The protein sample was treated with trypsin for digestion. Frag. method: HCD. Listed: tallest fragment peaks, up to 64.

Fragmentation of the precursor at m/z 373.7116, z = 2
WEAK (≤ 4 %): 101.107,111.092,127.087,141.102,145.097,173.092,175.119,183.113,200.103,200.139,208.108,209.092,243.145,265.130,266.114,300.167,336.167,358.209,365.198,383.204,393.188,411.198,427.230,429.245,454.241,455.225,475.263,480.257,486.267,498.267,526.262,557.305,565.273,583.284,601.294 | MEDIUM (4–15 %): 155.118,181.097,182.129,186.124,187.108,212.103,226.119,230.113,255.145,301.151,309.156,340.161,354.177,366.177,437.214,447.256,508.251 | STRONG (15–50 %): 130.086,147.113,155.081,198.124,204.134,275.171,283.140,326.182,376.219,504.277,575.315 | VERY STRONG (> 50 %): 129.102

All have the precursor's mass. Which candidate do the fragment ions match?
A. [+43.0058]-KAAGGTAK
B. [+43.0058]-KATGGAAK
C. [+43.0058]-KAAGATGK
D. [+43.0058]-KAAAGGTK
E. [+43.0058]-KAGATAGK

E
Matched fragment ions of the b and y series: 5 for A, 4 for B, 6 for C, 4 for D and 9 for E.

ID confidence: 0.99
Fragment matches:
* 129.10 = y1-H2O
* 204.13 = y2
* 575.32 = y7
* 155.08 = internal AT-H2O
* 504.28 = y6
* 275.17 = y3
* 130.09 = y1-NH3
* 283.14 = b3-NH3
* 147.11 = y1
* 376.22 = y4
* 354.18 = b4-NH3
* 447.26 = y5
* 186.12 = y2-H2O
* 226.12 = b2-NH3
* 301.15 = internal AGAT
* 212.10 = internal GAT-H2O
* 230.11 = internal GAT
* 187.11 = y2-NH3
* 557.31 = y7-H2O
* 173.09 = internal AT
* 455.23 = b5-NH3
* 486.27 = y6-H2O
* 300.17 = b3
* 429.25 = y5-H2O
* 200.10 = internal AGA
* 583.28 = b7-NH3
* 365.20 = precursor-NH3++
* 358.21 = y4-H2O
* 526.26 = b6-NH3
* 243.15 = b2
* 145.10 = internal AT-CO
* 454.24 = b5-H2O
* 101.11 = imm(K)